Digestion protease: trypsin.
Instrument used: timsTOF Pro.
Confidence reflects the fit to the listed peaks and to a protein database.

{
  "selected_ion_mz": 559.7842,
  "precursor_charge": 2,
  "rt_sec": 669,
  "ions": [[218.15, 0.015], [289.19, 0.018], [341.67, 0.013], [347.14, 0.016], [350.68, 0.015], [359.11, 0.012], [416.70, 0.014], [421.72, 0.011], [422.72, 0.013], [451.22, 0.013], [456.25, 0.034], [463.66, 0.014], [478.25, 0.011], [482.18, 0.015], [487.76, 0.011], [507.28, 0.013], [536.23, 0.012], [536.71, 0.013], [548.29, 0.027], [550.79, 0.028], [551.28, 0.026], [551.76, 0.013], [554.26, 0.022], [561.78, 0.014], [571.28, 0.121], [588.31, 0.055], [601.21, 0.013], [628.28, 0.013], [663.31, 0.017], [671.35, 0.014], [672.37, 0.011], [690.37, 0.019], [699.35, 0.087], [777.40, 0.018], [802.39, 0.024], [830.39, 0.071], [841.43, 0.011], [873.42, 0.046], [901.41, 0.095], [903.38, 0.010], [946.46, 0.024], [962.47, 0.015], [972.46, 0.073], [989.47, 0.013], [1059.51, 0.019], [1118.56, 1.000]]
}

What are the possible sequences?
RAIDDQMAAK [0.99]

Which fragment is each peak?
218.15 y2; 289.19 y3; 548.29 y5; 663.31 y6; 962.47 y9; 456.25 b4; 571.28 b5; 699.35 b6; 830.39 b7; 901.41 b8; 451.22 b8²⁺; 972.46 b9; 873.42 y8-H2O; 554.26 b5-NH3; 671.35 a6; 802.39 a7; 550.79 precursor-H2O²⁺; 551.28 precursor-NH3²⁺; 1118.56 precursor

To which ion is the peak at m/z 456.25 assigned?
For m/z 456.25, the assignment is b4: the first 4 residues (RAID), charge 1+.

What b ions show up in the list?
b4, b5, b6, b7, b8 and b9.

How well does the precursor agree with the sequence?
m/z calculated: 559.7848. Resulting error: -1.0 ppm.

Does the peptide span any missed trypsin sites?
The peptide has 1, after R1.